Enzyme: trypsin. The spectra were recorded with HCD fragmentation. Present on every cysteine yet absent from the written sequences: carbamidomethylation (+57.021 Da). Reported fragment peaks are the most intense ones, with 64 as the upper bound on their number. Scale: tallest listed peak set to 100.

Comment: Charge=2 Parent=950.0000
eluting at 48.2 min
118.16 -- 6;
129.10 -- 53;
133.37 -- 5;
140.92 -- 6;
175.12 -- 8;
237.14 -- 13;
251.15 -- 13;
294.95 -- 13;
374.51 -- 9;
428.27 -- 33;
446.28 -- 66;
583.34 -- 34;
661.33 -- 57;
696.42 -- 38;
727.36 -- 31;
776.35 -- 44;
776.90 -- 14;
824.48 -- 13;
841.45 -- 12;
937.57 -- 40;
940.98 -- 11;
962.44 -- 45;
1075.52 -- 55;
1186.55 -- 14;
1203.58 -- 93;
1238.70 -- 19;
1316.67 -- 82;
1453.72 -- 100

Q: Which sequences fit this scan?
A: {"AFKVHLQLWDTAGQER": 0.99}

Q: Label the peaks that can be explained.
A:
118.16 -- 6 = ?;
129.10 -- 53 = ?;
133.37 -- 5 = ?;
140.92 -- 6 = ?;
175.12 -- 8 = y1;
237.14 -- 13 = int VH;
251.15 -- 13 = int HL;
294.95 -- 13 = ?;
374.51 -- 9 = ?;
428.27 -- 33 = b4-H2O;
446.28 -- 66 = b4;
583.34 -- 34 = b5;
661.33 -- 57 = y6;
696.42 -- 38 = b6;
727.36 -- 31 = y12++;
776.35 -- 44 = y7;
776.90 -- 14 = y13++;
824.48 -- 13 = b7;
841.45 -- 12 = ?;
937.57 -- 40 = b8;
940.98 -- 11 = ?;
962.44 -- 45 = y8;
1075.52 -- 55 = y9;
1186.55 -- 14 = y10-NH3;
1203.58 -- 93 = y10;
1238.70 -- 19 = ?;
1316.67 -- 82 = y11;
1453.72 -- 100 = y12

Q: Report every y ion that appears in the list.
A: y1, y6, y7, y8, y9, y10, y11, y12 and y13.